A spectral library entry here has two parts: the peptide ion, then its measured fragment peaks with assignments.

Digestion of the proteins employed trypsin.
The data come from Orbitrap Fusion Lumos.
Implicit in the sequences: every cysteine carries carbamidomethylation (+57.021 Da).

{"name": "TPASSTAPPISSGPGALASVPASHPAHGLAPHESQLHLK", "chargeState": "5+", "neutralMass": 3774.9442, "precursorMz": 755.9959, "peakList": [[110.071,6,"imm(H)"],[127.086,2,"int. GP-CO"],[129.101,2,"y1-H2O"],[155.081,4,"int. GP"],[157.132,1,"int. AL-CO"],[159.113,2],[169.096,1,"int. PA"],[169.133,3,"int. VP-CO"],[183.148,1],[185.127,2,"int. AL"],[197.128,2,"int. VP"],[212.102,2,"int. GPG"],[226.118,8,"int. PGA"],[251.150,2,"int. LH"],[254.147,4],[256.127,1,"int. PAS"],[260.196,2,"y2"],[270.144,1,"b3"],[280.164,2],[280.201,1],[283.139,2,"int. GPGA"],[297.155,2],[308.196,2,"int. PPI"],[311.208,3],[339.204,3,"int. PGAL"],[352.160,2],[353.219,2],[365.193,2],[368.230,2],[377.216,2],[382.244,2],[393.189,6,"int. PASH"],[395.228,3,"int. PPIS"],[397.256,4,"y3"],[408.186,2],[410.243,4],[426.195,1,"b5-H2O"],[464.245,4],[501.301,4],[510.336,2,"y4"],[515.247,1,"int. PASSTA"],[521.272,2],[526.286,2],[539.283,1,"int. PPISSG"],[547.297,2,"int. PAHGLA"],[561.270,2],[563.306,2],[578.329,2],[580.271,6],[598.282,12,"b7-H2O"],[616.292,25,"b7"],[656.605,2],[670.348,2],[693.353,3],[695.338,2,"b8-H2O"],[713.344,20,"b8"],[725.433,4,"y6"],[733.884,2,"y13^2"],[764.396,4],[810.400,9,"b9"],[829.396,2],[854.468,3,"y7"],[868.441,1],[869.445,2],[872.408,5],[877.470,2,"y16-H2O^2"],[922.444,2],[923.478,8,"b10"],[929.992,1,"y17^2"],[939.476,8],[942.468,1],[959.395,3],[991.521,3,"y8"],[992.514,3,"b11-H2O"],[999.468,2],[1005.016,3,"y19-H2O^2"],[1010.517,2,"b11"],[1044.513,1],[1069.543,3],[1072.490,2],[1082.465,4],[1088.582,19,"y9"],[1125.570,2],[1154.562,4,"b13"],[1159.583,3],[1272.639,1],[1329.728,3,"y12"],[1630.835,4],[1634.872,21,"y15"],[1739.864,5],[1767.868,9],[1771.932,3,"y16"],[1859.960,4],[1929.987,5,"y18"],[2027.051,100,"y19"],[2126.139,2,"y20"],[2127.122,3],[2213.164,9,"y21"],[2284.195,21,"y22"],[2397.283,6,"y23"]]}
Assignment confidence: 0.99

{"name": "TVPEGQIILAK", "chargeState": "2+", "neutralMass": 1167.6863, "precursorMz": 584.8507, "peakList": [[101.071,2,"imm(Q)"],[128.107,1],[129.102,4,"y1-H2O"],[130.086,2,"y1-NH3"],[147.113,5,"y1"],[173.128,40,"a2"],[185.165,3],[199.107,10,"int. PE-CO"],[200.138,1,"y2-H2O"],[201.123,8,"b2"],[218.149,6,"y2"],[227.102,9,"int. PE"],[284.124,2,"int. PEG"],[299.171,2,"int. GQI"],[301.150,1],[331.233,6,"y3"],[412.182,7,"int. PEGQ"],[412.252,2,"int. GQII"],[428.211,1,"int. EGQI"],[444.317,5,"y4"],[497.273,3],[508.238,1],[525.264,10,"int. PEGQI"],[557.399,3,"y5"],[610.355,3],[621.323,2],[638.349,13,"int. PEGQII"],[709.387,2],[712.436,2],[723.439,2],[734.408,1],[742.480,25,"y7"],[751.433,5],[822.471,4],[853.519,1,"y8-H2O"],[871.523,19,"y8"],[950.564,3,"y9-H2O"],[956.506,3],[968.575,100,"y9"]]}
Assignment confidence: 0.99

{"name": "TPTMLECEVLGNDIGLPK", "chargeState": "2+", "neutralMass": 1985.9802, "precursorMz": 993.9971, "peakList": [[110.071,8],[120.080,7],[129.102,21,"y1-H2O"],[130.086,10,"y1-NH3"],[133.043,5,"imm(C(cam))"],[147.112,23,"y1"],[171.113,22,"a2"],[178.064,4],[178.188,7],[181.097,8,"b2-H2O"],[199.107,34,"b2"],[201.124,5],[205.100,8],[226.154,15,"y2-H2O"],[230.149,24],[233.095,6],[238.117,4],[242.150,5],[244.165,100,"y2"],[258.145,25],[282.144,30,"b3-H2O"],[282.178,7],[287.099,7,"int. GND"],[290.079,8],[294.181,12],[300.120,6],[300.155,27,"b3"],[311.174,5],[312.137,10,"int. PTM-H2O"],[330.148,13,"int. PTM"],[353.216,6],[357.248,5,"y3"],[365.218,9],[371.230,7],[376.127,10],[380.193,8],[389.147,11,"int. CEV"],[400.181,16,"int. LGND"],[403.201,9,"a4"],[413.187,12,"b4-H2O"],[414.267,20,"y4"],[431.194,24,"b4"],[436.255,9],[440.179,4],[443.230,6,"int. PTML"],[445.148,4],[500.275,9],[502.238,4],[510.162,5],[516.287,12,"a5"],[526.271,18,"b5-H2O"],[527.355,18,"y5"],[536.162,6],[537.162,7],[538.158,15],[544.279,18,"b5"],[570.287,8],[572.272,12,"int. PTMLE"],[609.330,5],[614.290,5],[623.249,9],[631.277,6],[637.329,13],[646.393,22],[649.247,5],[651.238,21],[655.315,5,"b6-H2O"],[673.322,8,"b6"],[732.295,4],[764.331,6],[800.395,9],[813.443,13,"y8"],[814.450,22],[863.367,5],[871.427,11],[872.466,4],[926.528,10,"y9"],[927.535,12],[962.407,7,"b8"],[963.394,5],[984.516,7],[1025.587,7,"y10"],[1026.604,6],[1031.503,5],[1045.462,5],[1047.530,6],[1061.457,16,"b9"],[1118.571,6],[1155.637,5],[1175.554,6],[1189.604,7],[1314.678,8,"y12"],[1315.653,11],[1316.674,8],[1343.609,24],[1352.671,6],[1395.652,9],[1444.709,18],[1557.786,4],[1677.793,4]]}
Assignment confidence: 0.99

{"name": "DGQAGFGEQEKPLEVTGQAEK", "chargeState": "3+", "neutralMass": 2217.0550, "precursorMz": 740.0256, "peakList": [[101.071,22,"imm(Q)"],[120.081,12,"imm(F)"],[127.050,4],[129.065,3,"int. AG"],[129.102,23,"y1-H2O"],[130.086,5,"y1-NH3"],[145.061,11,"a2"],[147.113,10,"y1"],[155.081,2],[159.076,2,"int. TG"],[169.060,2,"int. GE-H2O"],[172.071,13],[173.055,20,"b2"],[177.102,3,"int. GF-CO"],[181.096,3],[183.148,4,"int. PL-CO"],[186.087,8,"int. GQ"],[187.072,7,"int. GE"],[190.082,20],[199.108,3],[200.103,3,"int. QA"],[205.096,3,"int. GF"],[211.144,4,"int. PL"],[232.140,3],[240.098,5,"int. EQ-H2O"],[240.134,11],[258.108,10,"int. EQ"],[258.144,7,"y2-H2O"],[266.077,5],[276.155,5,"y2"],[280.167,10],[283.103,13,"b3-H2O"],[287.135,5,"int. TGQ"],[298.175,13],[301.114,39,"b3"],[315.129,11,"int. GEQ"],[327.131,6],[340.187,7,"int. PLE"],[347.191,12,"y3"],[351.165,2],[354.138,2,"b4-H2O"],[359.173,3],[366.137,4],[368.191,3],[372.151,11,"b4"],[391.160,3,"int. GFGE"],[412.145,3,"b5-NH3"],[429.173,3,"b5"],[433.245,11],[439.252,3,"int. PLEV"],[441.215,4],[442.221,5],[443.216,14],[444.175,8,"int. GEQE"],[461.240,14],[463.249,7],[502.191,2],[518.284,2],[519.213,2],[532.272,14,"y5"],[541.292,2],[542.287,5],[559.216,2,"b6-NH3"],[566.289,4],[572.256,2],[573.237,3],[576.268,4],[591.239,2],[594.284,6],[611.296,3],[614.348,2],[633.318,22,"y6"],[643.330,2],[648.260,6],[653.330,2],[701.292,2],[719.309,3],[719.875,3,"y13-H2O^2"],[720.369,3,"y13-NH3^2"],[722.379,8],[725.384,4],[731.897,2],[732.387,20,"y7"],[776.355,2],[796.412,4],[843.419,2,"y8-H2O"],[861.430,18,"y8"],[911.445,2],[974.517,7,"y9"],[1053.549,9,"y10-H2O"],[1071.566,100,"y10"],[1199.663,21,"y11"],[1328.701,8,"y12"],[1585.808,5,"y14"],[1642.825,33,"y15"],[1789.897,17,"y16"],[1829.897,5,"y17-NH3"],[1846.917,62,"y17"],[1899.936,5,"y18-H2O"],[1917.958,46,"y18"]]}
Assignment confidence: 0.99

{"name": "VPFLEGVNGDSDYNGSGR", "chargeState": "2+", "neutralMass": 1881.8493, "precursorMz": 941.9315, "peakList": [[120.080,30,"imm(F)"],[129.102,8],[136.075,9,"imm(Y)"],[144.509,6],[169.133,35,"a2"],[197.128,48,"b2"],[217.133,41,"int. PF-CO"],[233.165,11,"int. FL-CO"],[245.128,83,"int. PF"],[261.160,11,"int. FL"],[300.157,8,"int. LEG"],[344.196,45,"b3"],[358.213,47,"int. PFL"],[376.195,27,"y4"],[429.288,23,"a4"],[457.277,10,"b4"],[487.255,25,"int. PFLE"],[490.236,12,"y5"],[497.405,8],[524.187,7],[544.276,12,"int. PFLEG"],[586.329,9,"b5"],[615.352,12,"a6"],[643.345,9,"b6"],[653.301,87,"y6"],[775.374,8],[855.352,84,"y8"],[970.383,10,"y9"],[1027.411,57,"y10"],[1124.423,16,"y11-NH3"],[1141.445,100,"y11"],[1240.503,19,"y12"],[1279.506,19,"y13-H2O"],[1297.541,92,"y13"],[1298.527,35],[1408.565,16,"y14-H2O"],[1426.568,71,"y14"],[1539.655,24,"y15"],[1686.762,10,"y16"],[1687.726,15]]}
Assignment confidence: 0.99